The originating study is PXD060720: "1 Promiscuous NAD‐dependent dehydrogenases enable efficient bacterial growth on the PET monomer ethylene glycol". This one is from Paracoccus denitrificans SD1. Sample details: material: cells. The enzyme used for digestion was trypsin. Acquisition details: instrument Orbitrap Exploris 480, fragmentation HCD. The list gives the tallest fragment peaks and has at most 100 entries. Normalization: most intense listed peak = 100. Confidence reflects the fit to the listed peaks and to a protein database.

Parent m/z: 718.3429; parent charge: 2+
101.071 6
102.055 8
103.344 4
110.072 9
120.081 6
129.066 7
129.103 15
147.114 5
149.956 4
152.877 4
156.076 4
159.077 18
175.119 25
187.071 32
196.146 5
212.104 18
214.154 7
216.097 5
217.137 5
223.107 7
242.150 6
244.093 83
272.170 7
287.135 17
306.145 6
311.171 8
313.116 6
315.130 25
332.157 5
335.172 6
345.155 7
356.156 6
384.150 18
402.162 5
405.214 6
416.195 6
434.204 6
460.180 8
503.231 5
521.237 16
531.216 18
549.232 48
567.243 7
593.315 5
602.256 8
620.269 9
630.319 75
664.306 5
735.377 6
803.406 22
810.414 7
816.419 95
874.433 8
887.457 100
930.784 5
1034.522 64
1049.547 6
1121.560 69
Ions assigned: y1 at 175.119 | y3 at 405.214 | y6 at 630.319 | y8 at 816.419 | y9 at 887.457 | y10 at 1034.522 | y11 at 1121.560 | b2 at 187.071 | b3 at 244.093 | b4 at 315.130 | b5 at 402.162 | b6 at 549.232 | b7 at 620.269 | y2-NH3 at 287.135 | b5-H2O at 384.150 | b6-H2O at 531.216 | b7-H2O at 602.256 | a2 at 159.077 | a3 at 216.097 | a6 at 521.237 | internal-AG-CO at 101.071 | internal-AG at 129.066 | internal-ASF at 306.145 | Imm-E at 102.055 | Imm-F at 120.081
Peptide call: DAGASFAVSPGATER
Probability: 0.99
Alternative assignments: none found
Elemental formula: C60H94N18O23 | Mass error: -1.9 ppm | Bond coverage: 9 of 14 | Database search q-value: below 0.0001 | Organism: Paracoccus denitrificans | Precursor neutral mass: 1434.671 Da | Order not fixed by the main ion series: D1-A2, V8-S9, P10-A12, T13-E14